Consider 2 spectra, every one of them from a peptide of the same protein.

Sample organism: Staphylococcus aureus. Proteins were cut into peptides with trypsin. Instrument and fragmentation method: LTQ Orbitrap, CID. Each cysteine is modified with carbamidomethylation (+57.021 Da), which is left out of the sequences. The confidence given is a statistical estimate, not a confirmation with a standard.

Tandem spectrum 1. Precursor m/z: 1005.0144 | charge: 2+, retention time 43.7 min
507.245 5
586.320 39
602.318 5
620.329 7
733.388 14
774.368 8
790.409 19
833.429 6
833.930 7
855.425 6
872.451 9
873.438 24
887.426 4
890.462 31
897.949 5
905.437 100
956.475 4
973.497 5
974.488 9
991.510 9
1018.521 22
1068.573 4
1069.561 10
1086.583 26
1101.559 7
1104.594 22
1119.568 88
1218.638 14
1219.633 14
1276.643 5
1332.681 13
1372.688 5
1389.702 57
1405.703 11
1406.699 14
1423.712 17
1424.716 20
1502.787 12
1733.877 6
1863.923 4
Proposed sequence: TLEYIGNVTIN(+0.98)GFPNVEK
ID confidence: 0.99
Lower-ranked matches: none in contention
Peak identities: b4+ 507.245, y5+ 586.320, b5-H2O+ 602.318, b5+ 620.329, y6+ 733.388, b7-NH3+ 774.368, y7+ 790.409, y15++ 833.429, y15++ isotope 833.930, b8-H2O+ 872.451, b8-NH3+ 873.438, y8-H2O+ 887.426, b8+ 890.462, y16++ 897.949, y8+ 905.437, b9-H2O+ 973.497, b9-NH3+ 974.488, b9+ 991.510, y9+ 1018.521, b10-H2O+ 1086.583, y10-H2O+ 1101.559, b10+ 1104.594, y10+ 1119.568, y11+ 1218.638, y11+ isotope 1219.633, b12+ 1276.643, y12+ 1332.681, y13+ 1389.702, b13-H2O+ 1405.703, b13-H2O+ isotope 1406.699, b13+ 1423.712, b13+ isotope 1424.716, y14+ 1502.787, b16+ 1733.877

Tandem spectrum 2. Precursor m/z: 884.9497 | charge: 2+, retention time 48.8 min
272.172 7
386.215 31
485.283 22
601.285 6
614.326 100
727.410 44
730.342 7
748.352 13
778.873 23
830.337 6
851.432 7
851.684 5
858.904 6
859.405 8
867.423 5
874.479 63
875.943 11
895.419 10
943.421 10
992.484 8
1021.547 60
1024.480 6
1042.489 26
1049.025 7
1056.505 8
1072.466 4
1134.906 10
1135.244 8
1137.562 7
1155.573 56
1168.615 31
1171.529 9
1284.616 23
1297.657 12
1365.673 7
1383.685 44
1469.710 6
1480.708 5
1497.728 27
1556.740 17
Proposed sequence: LVSGDEFFFIEVNPR
ID confidence: 0.99
Lower-ranked matches: none in contention
Peak identities: y2+ 272.172, y3+ 386.215, y4+ 485.283, b6+ 601.285, y5+ 614.326, y6+ 727.410, b7-H2O+ 730.342, b7+ 748.352, y13++ 778.873, a8+ 867.423, y7+ 874.479, precursor-H2O++ 875.943, b8+ 895.419, y8+ 1021.547, b9-H2O+ 1024.480, b9+ 1042.489, b10-H2O+ 1137.562, b10+ 1155.573, y9+ 1168.615, b11+ 1284.616, y10+ 1297.657, b12-H2O+ 1365.673, b12+ 1383.685, y12+ 1469.710, b13-NH3+ 1480.708, b13+ 1497.728, y13+ 1556.740

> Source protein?
Pyruvate carboxylase (pycA, A0A0H3JRU9).

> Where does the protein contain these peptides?
LVSGDEFFFIEVNPR (280-294), TLEYIGNVTINGFPNVEK (469-486).

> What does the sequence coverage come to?
33 of its 1150 residues (3%).